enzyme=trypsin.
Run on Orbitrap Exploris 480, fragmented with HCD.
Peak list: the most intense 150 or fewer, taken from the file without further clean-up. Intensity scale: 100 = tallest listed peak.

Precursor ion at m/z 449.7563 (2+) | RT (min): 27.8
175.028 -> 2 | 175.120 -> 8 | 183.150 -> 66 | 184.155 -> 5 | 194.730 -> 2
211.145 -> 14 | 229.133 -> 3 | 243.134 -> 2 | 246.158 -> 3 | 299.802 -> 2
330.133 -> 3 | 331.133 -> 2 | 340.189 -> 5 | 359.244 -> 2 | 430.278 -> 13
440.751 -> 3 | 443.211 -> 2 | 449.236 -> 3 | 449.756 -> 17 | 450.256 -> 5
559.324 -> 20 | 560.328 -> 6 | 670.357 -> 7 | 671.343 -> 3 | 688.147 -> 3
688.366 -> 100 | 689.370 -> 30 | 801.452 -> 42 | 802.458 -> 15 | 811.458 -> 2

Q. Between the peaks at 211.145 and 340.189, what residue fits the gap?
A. The gap comes to 129.044. The residue that fits is glutamate (E), residue mass 129.043.

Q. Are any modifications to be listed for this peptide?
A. No reportable modification.

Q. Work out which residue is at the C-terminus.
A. R (arginine).

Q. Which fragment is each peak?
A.
175.120  y1 +R
246.158  y2 +A
359.244  y3 +L
430.278  y4 +A
559.324  y5 +E
688.366  y6 +E
801.452  y7 +I
211.145  b2 +PI
340.189  b3 +E
229.133  y2-NH3
670.357  y6-H2O
671.343  y6-NH3
183.150  a2
440.751  parent-H2O 2+
449.756  parent 2+
243.134  int(IE)
330.133  int(EEA)
184.155  a2 iso1
450.256  parent 2+ iso1
560.328  y5 iso1
689.370  y6 iso1
802.458  y7 iso1

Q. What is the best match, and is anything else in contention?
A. PIEEALAR
Probability correct: 0.99
Other candidates: none found